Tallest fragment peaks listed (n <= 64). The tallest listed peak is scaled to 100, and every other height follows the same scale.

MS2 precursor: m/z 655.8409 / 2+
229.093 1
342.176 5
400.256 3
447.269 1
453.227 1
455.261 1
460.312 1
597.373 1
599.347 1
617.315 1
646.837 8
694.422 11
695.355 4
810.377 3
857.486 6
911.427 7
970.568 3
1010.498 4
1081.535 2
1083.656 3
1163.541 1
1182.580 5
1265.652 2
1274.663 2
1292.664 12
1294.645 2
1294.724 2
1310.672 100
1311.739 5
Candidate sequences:
- KTAVTDIEMFR, probability 99%
Mods: none | Mass error: -2.1 ppm | Residues whose order the peaks leave open: I7-E8, M9-R11
Labelled peaks: 400.256 (b4) | 453.227 (y3) | 646.837 (p-H2O++) | 695.355 (y5) | 810.377 (y6) | 911.427 (y7) | 1010.498 (y8) | 1081.535 (y9) | 1182.580 (y10) | 1310.672 (p)

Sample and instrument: Origin (species): Akkermansia muciniphila ATCC BAA-835. The sample: strain: ATCC BAA-835; treatment: monoculture; medium: BHI base medium; material: cell pellet; time: 24 h. The protease used was trypsin. Spectra were acquired on timsTOF Pro.